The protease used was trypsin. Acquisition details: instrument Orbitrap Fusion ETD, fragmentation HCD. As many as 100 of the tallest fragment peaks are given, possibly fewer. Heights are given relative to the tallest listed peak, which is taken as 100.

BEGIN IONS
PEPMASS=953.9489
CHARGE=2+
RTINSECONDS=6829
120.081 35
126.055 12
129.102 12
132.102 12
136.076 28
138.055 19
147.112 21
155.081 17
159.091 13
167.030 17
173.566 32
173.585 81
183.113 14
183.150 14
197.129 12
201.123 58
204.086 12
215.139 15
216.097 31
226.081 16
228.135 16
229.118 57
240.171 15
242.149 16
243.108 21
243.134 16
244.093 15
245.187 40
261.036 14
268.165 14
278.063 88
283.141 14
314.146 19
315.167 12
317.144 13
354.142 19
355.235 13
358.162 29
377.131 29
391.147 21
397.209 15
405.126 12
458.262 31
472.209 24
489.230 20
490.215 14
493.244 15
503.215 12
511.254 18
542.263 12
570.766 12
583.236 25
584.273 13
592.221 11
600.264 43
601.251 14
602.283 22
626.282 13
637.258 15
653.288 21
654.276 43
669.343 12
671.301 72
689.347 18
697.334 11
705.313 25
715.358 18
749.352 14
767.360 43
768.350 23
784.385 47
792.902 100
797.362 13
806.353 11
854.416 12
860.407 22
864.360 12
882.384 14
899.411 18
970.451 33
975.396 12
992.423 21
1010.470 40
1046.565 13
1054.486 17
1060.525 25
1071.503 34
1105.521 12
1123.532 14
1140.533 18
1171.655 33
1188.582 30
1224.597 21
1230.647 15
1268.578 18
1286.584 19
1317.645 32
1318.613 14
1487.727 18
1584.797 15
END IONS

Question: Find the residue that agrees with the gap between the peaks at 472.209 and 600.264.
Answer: The gap equals 128.055 and corresponds to glutamine (Q), which has a residue mass of 128.059.

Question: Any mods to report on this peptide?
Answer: Yes. On the peptide: methylthio (MMTS) blocking on C14.

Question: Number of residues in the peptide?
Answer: Residues: 17.

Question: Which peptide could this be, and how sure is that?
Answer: {"DLENQALDATSQVC[+45.9877]QIL": 0.99}

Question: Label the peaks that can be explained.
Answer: y1 = 132.102 | a2 = 201.123 | b2 = 229.118 | y2 = 245.187 | NQA internal = 314.146 | SQV internal = 315.167 | TSQ internal = 317.144 | y3-H2O = 355.235 | b3 = 358.162 | QVC[+45.9877] internal = 377.131 | C[+45.9877]QI internal = 391.147 | b4 = 472.209 | VC[+45.9877]QI internal = 490.215 | b5-NH3 = 583.236 | b5 = 600.264 | b6-H2O = 653.288 | b6-NH3 = 654.276 | b6 = 671.301 | b7-NH3 = 767.360 | b7 = 784.385 | b8-NH3 = 882.384 | b8 = 899.411 | b9 = 970.451 | b10 = 1071.503 | b12-H2O = 1268.578 | b12 = 1286.584

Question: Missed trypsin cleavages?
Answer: None were missed.

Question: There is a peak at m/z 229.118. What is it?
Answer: The ion b2 accounts for m/z 229.118: the first 2 residues (DL), charge 1+.